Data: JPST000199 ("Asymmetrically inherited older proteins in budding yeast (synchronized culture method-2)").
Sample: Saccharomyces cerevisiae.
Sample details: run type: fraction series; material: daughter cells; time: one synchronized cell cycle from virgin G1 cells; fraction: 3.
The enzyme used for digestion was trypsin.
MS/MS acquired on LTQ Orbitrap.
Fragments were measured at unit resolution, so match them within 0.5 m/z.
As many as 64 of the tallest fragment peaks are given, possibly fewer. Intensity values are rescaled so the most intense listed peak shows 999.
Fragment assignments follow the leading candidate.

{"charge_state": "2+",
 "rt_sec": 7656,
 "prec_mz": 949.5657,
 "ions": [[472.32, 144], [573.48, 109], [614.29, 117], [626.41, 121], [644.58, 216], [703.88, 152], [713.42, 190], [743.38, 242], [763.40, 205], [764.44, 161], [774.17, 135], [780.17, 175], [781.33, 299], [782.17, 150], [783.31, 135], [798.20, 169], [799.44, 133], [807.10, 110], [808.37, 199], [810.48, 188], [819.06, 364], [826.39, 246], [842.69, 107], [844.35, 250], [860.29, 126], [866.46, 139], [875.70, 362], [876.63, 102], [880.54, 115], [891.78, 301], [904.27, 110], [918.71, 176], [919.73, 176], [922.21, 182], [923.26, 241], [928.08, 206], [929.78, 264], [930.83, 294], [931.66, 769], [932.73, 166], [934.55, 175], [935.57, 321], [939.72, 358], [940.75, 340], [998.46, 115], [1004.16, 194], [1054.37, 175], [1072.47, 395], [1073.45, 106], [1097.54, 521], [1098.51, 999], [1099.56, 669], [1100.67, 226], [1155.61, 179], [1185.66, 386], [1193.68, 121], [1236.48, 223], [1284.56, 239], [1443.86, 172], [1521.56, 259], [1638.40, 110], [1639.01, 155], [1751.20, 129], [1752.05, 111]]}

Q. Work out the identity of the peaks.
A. {"472.32": "y4", "573.48": "y5", "743.38": "y7", "844.35": "y8", "1072.47": "y10", "1185.66": "y11", "1284.56": "y12", "807.10": "y15++", "614.29": "b6", "713.42": "b7", "826.39": "b8", "1054.37": "b10", "1155.61": "b11", "1639.01": "b16", "626.41": "y6-H2O", "808.37": "b8-H2O", "923.26": "b9-H2O", "1236.48": "b12-H2O", "1073.45": "y10 isotope"}

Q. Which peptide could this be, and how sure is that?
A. ALTEQAVIDLTVATLVLK
How sure: 0.99
Not ruled out: none

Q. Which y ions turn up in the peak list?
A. y4, y5, y7, y8, y10, y11, y12 and y15.